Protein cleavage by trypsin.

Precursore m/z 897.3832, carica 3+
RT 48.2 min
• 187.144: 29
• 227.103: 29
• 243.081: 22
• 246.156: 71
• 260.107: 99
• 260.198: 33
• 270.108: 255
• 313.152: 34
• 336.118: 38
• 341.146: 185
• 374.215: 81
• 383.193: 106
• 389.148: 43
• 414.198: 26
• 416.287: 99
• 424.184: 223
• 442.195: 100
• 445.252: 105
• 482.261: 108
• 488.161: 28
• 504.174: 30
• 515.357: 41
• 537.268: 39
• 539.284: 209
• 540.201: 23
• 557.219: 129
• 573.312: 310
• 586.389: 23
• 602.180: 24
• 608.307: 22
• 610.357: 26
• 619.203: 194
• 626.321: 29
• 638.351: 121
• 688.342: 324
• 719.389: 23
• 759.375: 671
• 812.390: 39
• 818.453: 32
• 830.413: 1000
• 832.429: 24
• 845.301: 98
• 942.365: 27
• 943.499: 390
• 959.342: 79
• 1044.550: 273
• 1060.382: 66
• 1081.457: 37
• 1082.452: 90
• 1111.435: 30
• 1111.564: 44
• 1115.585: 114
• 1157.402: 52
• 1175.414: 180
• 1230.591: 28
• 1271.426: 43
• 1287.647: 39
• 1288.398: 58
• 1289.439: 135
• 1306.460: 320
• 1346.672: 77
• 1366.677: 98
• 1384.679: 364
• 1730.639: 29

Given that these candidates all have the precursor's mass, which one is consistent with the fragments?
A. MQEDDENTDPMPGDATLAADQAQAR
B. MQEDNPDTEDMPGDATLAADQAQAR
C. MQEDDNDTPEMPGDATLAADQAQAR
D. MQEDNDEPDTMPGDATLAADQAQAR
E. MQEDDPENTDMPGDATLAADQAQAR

(E)
Compare the matched b and y ions: 19 for A, 19 for B, 19 for C, 19 for D and 22 for E.

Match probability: 0.99
Labelled peaks: 227.10 [int. PE] | 243.08 [b2-NH3] | 246.16 [y2] | 260.11 [b2] | 270.11 [int. PGD] | 341.15 [int. PEN] | 374.22 [y3] | 389.15 [b3] | 442.20 [int. PENT] | 445.25 [y4] | 488.16 [int. QEDD] | 504.17 [b4] | 557.22 [int. PENTD] | 573.31 [y5] | 602.18 [b5-NH3] | 619.20 [b5] | 688.34 [y6] | 759.38 [y7] | 812.39 [y8-H2O] | 830.41 [y8] | 845.30 [b7] | 943.50 [y9] | 959.34 [b8] | 1044.55 [y10] | 1060.38 [b9] | 1115.59 [y11] | 1157.40 [b10-H2O] | 1175.41 [b10] | 1230.59 [y12] | 1287.65 [y13] | 1289.44 [b11-NH3] | 1306.46 [b11] | 1366.68 [y14-H2O] | 1384.68 [y14] | 1730.64 [b16-NH3]